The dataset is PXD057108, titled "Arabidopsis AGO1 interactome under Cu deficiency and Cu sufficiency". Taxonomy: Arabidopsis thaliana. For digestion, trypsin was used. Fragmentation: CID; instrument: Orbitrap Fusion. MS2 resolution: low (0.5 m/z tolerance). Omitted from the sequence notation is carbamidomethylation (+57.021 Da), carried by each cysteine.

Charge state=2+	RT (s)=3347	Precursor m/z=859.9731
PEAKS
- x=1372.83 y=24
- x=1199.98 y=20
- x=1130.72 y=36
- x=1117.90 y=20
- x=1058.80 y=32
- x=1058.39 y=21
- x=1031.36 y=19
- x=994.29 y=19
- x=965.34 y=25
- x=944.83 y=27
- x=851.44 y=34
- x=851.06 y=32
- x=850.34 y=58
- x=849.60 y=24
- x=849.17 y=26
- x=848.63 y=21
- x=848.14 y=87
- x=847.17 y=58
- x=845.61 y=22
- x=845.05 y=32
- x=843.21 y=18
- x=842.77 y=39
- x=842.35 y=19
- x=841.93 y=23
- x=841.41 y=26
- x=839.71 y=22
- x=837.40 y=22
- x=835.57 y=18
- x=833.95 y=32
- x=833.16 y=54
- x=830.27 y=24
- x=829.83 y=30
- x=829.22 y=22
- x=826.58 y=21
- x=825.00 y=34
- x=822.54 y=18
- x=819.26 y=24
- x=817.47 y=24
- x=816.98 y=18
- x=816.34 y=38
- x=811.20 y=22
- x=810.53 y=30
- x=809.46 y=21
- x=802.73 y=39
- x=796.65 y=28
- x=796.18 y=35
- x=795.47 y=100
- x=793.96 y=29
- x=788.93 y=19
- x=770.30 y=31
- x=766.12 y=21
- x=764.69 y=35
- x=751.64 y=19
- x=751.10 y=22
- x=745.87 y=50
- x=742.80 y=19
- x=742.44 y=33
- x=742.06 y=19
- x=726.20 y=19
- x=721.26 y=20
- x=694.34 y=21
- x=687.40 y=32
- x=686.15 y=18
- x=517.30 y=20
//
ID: FAQLEDAKEAVSGIIK
Conf.: 90%
Modifications: none
Chemical formula: C77H127N19O25
Precursor error: +3.8 ppm
Bonds covered: 6 of 15
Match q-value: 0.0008
Measured neutral mass: 1717.932 Da
Order not fixed by the main ion series: F1-A2, L4-E5, D6-K8, A10-V11, S12-K16
Peak labels: 517.30 y(5), 686.15 b(6)-H2O, 687.40 y(7), 751.10 y(14)++, 816.34 y(8), 851.06 p-H2O++, 1130.72 y(11), 1372.83 y(13)